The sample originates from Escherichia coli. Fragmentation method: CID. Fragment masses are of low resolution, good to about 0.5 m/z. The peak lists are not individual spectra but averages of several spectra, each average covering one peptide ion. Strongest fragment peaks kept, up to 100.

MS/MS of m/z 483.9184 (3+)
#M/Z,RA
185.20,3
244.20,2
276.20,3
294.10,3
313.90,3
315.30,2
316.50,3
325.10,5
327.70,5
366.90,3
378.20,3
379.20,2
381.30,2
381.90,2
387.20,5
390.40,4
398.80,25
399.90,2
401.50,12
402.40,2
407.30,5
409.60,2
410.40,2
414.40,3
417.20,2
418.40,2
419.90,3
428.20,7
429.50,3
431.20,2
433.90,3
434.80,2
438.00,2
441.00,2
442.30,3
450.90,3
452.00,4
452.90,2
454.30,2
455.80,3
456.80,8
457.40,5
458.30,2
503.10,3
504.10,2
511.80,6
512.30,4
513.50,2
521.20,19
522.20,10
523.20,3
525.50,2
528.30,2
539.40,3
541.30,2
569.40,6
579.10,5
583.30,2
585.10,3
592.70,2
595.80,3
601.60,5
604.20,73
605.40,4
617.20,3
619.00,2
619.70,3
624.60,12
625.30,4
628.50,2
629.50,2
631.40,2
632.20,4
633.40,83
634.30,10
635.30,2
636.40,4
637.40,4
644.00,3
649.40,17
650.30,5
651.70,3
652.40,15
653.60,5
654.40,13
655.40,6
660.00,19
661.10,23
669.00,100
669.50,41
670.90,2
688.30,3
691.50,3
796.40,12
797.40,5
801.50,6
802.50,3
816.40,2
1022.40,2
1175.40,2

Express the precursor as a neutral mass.
Neutral mass: 1448.733 Da; formula: (m/z − 1.00728) × 3.

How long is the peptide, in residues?
A total of 12 residues.

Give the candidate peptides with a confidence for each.
- IAKDPEFQNIM(ox)K (very strong)

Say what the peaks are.
294.10 y2 +M(ox)K, 407.30 y3 +I, 521.20 y4 +N, 649.40 y5 +Q, 796.40 y6 +F, 398.80 y6++, 1022.40 y8 +PE, 511.80 y8++, 633.40 y10++ +KD, 669.00 y11++ +A, 185.20 b2 +IA, 428.20 b4 +KD, 654.40 b6 +PE, 801.50 b7 +F, 401.50 b7++, 652.40 b11++, 624.60 y10-H2O++, 660.00 y11-H2O++, 650.30 y5 isotope, 655.40 b6 isotope, 797.40 y6 isotope, 802.50 b7 isotope